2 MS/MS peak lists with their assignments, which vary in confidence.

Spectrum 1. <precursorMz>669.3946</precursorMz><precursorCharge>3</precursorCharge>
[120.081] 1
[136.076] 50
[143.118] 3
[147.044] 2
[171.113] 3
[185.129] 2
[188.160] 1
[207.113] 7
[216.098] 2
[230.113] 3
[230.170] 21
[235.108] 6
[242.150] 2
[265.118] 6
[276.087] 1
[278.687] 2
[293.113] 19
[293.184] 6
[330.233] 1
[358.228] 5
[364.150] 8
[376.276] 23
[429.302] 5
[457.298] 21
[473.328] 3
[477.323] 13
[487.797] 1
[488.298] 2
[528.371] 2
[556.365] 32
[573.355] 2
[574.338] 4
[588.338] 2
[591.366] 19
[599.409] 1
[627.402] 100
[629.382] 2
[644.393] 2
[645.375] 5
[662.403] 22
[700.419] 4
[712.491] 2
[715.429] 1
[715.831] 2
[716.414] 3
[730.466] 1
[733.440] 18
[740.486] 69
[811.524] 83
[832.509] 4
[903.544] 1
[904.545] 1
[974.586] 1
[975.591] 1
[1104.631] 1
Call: no confident match

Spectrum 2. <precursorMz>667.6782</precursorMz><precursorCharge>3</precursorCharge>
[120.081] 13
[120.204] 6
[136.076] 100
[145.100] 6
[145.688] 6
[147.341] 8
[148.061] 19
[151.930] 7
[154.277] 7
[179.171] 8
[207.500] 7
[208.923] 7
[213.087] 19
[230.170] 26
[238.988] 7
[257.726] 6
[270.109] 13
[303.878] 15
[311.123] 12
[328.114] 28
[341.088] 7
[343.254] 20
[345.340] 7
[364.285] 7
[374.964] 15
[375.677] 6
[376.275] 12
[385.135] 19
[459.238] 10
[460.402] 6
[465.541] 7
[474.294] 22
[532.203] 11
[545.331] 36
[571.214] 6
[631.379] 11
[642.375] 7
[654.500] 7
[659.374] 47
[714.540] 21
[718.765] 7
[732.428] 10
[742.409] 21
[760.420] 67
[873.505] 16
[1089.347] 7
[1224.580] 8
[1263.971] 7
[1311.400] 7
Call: unassigned

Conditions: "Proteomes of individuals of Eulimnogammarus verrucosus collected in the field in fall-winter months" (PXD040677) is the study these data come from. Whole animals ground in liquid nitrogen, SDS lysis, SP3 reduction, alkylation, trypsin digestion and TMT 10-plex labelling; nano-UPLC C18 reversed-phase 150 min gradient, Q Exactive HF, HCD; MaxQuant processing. The sample: organism: Eulimnogammarus verrucosus; material: whole body; setting: lake littoral, field collected. The digestion used trypsin. MS used: Q Exactive HF. Where isotope peaks gave a fragment's charge, it was converted to its singly charged m/z.